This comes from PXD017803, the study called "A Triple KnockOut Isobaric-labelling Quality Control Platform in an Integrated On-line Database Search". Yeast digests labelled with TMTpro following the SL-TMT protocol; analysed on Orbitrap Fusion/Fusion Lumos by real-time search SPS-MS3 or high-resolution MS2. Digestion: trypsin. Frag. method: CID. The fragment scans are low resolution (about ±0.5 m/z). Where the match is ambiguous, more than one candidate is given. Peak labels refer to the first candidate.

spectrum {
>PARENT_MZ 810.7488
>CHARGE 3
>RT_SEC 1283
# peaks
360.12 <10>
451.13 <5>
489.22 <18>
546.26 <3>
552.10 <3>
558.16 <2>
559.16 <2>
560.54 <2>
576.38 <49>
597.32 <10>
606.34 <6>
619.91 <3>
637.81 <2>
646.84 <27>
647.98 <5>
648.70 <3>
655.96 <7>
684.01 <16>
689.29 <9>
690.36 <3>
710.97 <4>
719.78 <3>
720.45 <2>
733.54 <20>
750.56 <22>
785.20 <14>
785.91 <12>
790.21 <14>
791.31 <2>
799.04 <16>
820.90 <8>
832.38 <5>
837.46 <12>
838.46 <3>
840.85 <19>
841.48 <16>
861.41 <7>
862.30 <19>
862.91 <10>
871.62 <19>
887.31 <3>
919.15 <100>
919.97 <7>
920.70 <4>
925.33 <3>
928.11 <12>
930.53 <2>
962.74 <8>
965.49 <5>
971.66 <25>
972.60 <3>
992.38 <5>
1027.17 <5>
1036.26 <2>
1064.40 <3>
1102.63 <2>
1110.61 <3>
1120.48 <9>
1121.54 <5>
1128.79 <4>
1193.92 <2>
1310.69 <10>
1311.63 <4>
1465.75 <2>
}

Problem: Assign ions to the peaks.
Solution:
b15-18(2+)	919.15
y5	576.38
b10-18(2+)	646.84
b16(2+)	971.66
b14-18(2+)	862.30
b14(2+)	871.62
y4	489.22
y7	790.21
b12(2+)	785.20
y16-18(2+)	837.46
b15(2+)	928.11
y3	360.12
b10	1310.69
y6	689.29
y10	1120.48
b13(2+)	820.90
b10(2+)	655.96
y8	861.41
y9	992.38
y10+i	1121.54
b10+i	1311.63
b11-18(2+)	710.97
b11(2+)	719.78
b6	925.33
b8	1110.61
b18(2+)	1064.40
y6+i	690.36
y5-17	559.16
y5-18	558.16
y7+i	791.31

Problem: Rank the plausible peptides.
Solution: (itraq8)-YGLTGEGQTVQMATLSEGQR 0.99